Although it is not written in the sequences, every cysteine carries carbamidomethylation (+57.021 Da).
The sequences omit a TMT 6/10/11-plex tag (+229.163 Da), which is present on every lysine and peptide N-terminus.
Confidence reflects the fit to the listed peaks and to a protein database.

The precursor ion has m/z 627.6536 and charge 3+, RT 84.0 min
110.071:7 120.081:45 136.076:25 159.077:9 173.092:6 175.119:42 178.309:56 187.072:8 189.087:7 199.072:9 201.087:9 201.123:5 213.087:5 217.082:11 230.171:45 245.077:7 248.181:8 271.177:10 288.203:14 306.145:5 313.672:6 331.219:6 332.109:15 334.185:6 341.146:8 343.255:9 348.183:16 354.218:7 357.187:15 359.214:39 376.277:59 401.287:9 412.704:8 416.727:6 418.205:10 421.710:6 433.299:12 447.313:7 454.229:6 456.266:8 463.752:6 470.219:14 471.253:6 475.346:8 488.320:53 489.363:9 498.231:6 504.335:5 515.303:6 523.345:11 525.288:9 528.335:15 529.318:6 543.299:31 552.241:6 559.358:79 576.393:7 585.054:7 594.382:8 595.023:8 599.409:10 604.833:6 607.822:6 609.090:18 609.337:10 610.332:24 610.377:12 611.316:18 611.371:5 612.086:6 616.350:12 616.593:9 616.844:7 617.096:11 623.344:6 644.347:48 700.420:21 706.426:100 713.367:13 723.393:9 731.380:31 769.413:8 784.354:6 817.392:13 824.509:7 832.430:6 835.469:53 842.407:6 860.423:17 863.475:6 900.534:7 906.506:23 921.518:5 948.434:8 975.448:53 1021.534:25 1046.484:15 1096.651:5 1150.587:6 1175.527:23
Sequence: EPSTSEDAEFASILR [99%]
PTMs: only the fixed ones
Chemical formula: C78[13C]4H130N19[15N]O30
Mass error: +1.2 ppm
Explained intensity: 59%
Bonds covered: 14 of 14
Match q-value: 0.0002
Precursor neutral mass: 1879.939 Da
Residues the ladder does not order: none
Annotated peaks: 120.08: imm. F, 159.08: AS internal, 173.09: AE-CO internal, 175.12: y1, 187.07: DA internal, 189.09: ST internal, 199.07: SE-H2O internal, 201.09: AE internal, 201.12: SI internal, 217.08: SE internal, 230.17: tag ion, 245.08: ED internal, 271.18: y2-NH3, 288.20: y2, 306.15: FAS internal, 331.22: a1, 332.11: SED internal, 359.21: b1, 401.29: y3, 456.27: b2, 488.32: y4, 515.30: a3, 525.29: b3-H2O, 543.30: b3, 559.36: y5, 616.35: a4, 644.35: b4, 706.43: y6, 713.37: b5-H2O, 731.38: b5, 832.43: a6, 835.47: y7, 842.41: b6-H2O, 860.42: b6, 906.51: y8, 975.45: b7, 1021.53: y9, 1046.48: b8, 1150.59: y10, 1175.53: b9

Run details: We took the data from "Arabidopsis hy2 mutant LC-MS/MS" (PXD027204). The sample under study is from Arabidopsis thaliana. Recorded for this sample: strain: Col-4; material: seedlings; genotype: wild type; medium: half-strength Murashige and Skoog, 1% sucrose, agar; fraction: 5. The peptides come from proteins digested with trypsin. Instrument used: Orbitrap Fusion Lumos. Fragmentation used: HCD.